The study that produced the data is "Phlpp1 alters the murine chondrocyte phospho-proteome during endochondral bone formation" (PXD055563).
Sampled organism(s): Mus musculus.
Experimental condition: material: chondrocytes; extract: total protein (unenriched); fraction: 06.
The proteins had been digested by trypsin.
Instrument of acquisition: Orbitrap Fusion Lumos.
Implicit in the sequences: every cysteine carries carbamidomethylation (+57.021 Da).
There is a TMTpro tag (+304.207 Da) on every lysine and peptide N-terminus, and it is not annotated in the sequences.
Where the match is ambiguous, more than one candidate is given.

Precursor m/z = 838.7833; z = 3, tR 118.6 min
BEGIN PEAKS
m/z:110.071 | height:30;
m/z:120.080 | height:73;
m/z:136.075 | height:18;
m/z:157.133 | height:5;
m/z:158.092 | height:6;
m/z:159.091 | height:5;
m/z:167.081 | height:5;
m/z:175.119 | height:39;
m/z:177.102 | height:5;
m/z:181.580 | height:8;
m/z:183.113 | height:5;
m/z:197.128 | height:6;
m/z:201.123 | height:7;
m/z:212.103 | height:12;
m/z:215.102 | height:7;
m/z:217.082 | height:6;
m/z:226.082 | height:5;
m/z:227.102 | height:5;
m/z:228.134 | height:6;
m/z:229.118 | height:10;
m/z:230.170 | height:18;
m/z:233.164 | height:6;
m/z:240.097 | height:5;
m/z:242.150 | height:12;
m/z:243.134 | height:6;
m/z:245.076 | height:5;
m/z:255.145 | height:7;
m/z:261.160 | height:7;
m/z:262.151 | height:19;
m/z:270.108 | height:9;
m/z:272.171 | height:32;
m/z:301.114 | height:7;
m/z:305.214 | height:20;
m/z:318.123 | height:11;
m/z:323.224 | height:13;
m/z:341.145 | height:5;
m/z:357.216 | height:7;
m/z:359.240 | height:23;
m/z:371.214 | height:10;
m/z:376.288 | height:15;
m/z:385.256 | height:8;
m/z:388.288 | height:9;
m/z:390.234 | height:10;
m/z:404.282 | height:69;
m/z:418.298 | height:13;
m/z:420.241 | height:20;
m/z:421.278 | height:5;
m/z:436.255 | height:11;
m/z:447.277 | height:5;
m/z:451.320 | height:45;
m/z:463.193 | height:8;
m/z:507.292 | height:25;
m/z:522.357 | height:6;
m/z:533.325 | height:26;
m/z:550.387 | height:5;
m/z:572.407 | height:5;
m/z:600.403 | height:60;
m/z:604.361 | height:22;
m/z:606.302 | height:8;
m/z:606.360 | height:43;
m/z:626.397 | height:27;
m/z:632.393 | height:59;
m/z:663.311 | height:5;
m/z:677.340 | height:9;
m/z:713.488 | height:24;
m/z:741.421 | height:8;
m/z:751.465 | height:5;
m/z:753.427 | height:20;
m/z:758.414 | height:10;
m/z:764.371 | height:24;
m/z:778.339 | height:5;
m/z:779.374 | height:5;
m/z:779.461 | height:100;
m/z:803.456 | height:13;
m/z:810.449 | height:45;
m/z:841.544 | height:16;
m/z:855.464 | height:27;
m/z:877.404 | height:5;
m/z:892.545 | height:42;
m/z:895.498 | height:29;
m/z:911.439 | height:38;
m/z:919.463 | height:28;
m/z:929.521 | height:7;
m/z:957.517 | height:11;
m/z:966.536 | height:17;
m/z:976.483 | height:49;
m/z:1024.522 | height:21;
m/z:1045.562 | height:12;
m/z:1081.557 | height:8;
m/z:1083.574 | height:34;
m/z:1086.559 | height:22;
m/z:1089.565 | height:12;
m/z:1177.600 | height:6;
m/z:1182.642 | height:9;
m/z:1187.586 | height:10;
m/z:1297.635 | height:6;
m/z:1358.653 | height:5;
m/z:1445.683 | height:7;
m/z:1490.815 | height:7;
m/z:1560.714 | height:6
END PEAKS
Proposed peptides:
* VPVLQLDSGNYLFSASAICR [confident]
Theoretical neutral mass: 2513.3273 Da; Intensity explained: 29%; Cleavages seen: 14 of 19; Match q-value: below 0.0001; Protein's organism: Mus musculus
Interpreted peaks:
120.080,imm. F
136.075,imm. Y
158.092,y(1)-NH3
175.119,y(1)
305.214,intact tag
318.123,y(2)-NH3
376.288,a(1)
404.282,b(1)
572.407,a(3)
600.403,b(3)
606.302,y(5)
677.340,y(6)
713.488,b(4)
764.371,y(7)
841.544,b(5)
911.439,y(8)
1024.522,y(9)
1187.586,y(10)
1358.653,y(12)
1445.683,y(13)
1490.815,b(11)
1560.714,y(14)